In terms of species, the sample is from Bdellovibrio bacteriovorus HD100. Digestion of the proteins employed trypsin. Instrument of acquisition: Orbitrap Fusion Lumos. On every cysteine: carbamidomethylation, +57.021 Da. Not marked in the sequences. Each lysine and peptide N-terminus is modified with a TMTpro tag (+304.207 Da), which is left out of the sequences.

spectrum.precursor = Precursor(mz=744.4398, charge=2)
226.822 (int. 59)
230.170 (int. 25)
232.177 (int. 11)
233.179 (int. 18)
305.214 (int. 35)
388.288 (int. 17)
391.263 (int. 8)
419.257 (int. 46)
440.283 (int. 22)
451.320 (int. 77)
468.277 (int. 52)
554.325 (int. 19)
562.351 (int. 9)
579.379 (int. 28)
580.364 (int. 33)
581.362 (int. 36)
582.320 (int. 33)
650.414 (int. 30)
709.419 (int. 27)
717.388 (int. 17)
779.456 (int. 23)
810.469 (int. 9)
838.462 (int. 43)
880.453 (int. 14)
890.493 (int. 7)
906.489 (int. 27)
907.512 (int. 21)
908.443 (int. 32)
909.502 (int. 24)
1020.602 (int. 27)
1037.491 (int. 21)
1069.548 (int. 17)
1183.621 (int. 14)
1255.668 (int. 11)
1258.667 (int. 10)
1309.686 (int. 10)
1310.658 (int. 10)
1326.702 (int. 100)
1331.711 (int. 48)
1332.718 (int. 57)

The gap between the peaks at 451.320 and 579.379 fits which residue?
With a residue mass of 128.059, glutamine (Q) matches the gap of 128.059.

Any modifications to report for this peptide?
Negative.

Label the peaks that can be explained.
451.320,y(1) +K
579.379,y(2) +Q
650.414,y(3) +A
779.456,y(4) +E
907.512,y(5) +Q
1020.602,y(6) +L
468.277,b(1) +Y
581.362,b(2) +L
709.419,b(3) +Q
838.462,b(4) +E
909.502,b(5) +A
562.351,y(2)-17
890.493,y(5)-17
440.283,a(1)
810.469,a(4)
305.214,tag ion

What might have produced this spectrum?
YLQEAQK (confident)

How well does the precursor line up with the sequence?
We calculate m/z 744.4393, so the error is +0.7 ppm.